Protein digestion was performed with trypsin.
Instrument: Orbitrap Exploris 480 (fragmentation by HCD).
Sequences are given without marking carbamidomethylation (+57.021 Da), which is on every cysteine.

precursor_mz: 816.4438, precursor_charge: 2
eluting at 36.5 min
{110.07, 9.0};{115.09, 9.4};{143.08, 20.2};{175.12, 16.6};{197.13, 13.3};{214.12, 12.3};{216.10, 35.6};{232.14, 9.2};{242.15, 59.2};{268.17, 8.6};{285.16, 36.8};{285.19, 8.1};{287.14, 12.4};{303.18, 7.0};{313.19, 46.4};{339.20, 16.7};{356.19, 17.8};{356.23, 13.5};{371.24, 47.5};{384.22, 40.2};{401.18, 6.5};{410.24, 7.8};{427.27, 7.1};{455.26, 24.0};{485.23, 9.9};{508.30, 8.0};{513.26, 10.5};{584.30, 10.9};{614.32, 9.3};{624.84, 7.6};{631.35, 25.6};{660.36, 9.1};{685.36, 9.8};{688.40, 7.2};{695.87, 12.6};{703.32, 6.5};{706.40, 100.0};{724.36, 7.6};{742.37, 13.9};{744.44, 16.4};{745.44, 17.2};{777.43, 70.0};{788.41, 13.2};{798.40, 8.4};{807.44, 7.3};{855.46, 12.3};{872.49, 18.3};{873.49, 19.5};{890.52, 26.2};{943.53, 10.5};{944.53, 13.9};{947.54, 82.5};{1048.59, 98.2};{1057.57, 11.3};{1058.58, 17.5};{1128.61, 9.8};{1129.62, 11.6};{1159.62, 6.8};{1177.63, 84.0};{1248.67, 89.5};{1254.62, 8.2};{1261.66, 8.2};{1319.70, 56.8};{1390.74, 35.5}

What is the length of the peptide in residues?
Length: 17 residues.

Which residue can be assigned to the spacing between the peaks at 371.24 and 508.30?
The step is 137.06; histidine (H) has residue mass 137.06 and matches it.

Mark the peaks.
y1+	175.12
y3+	371.24
y4+	508.30
y6+	706.40
y7+	777.43
y8+	890.52
y9+	947.54
y10+	1048.59
y11+	1177.63
y12+	1248.67
y12++	624.84
y13+	1319.70
y13++	660.36
y14+	1390.74
y14++	695.87
b2+	143.08
b3+	242.15
b4+	313.19
b5+	384.22
b6+	455.26
b7+	584.30
b8+	685.36
b9+	742.37
b10+	855.46
b14+	1261.66
y8-NH3+	873.49
y11-H2O+	1159.62
b9-H2O+	724.36
a2+	115.09
a4+	285.19
a5+	356.23
a6+	427.27
precursor-H2O++	807.44
int(PV)	197.13
int(AAA)	214.12
int(GLAP)	339.20
imm H	110.07

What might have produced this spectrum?
AAVAAAETGLAPTHPVR, confident, 99%

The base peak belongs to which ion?
The peak at m/z 706.40 is y6+: the last 6 residues (PTHPVR), charge 1+.

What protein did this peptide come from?
MBD domain-containing protein (HID58_075654, A0ABQ7YLX8, Brassica napus), residues 632 to 648; the same sequence is also encoded elsewhere (other genes: 11).

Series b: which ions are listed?
b2, b3, b4, b5, b6, b7, b8, b9, b10 and b14.

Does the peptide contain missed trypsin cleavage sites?
Count: 0.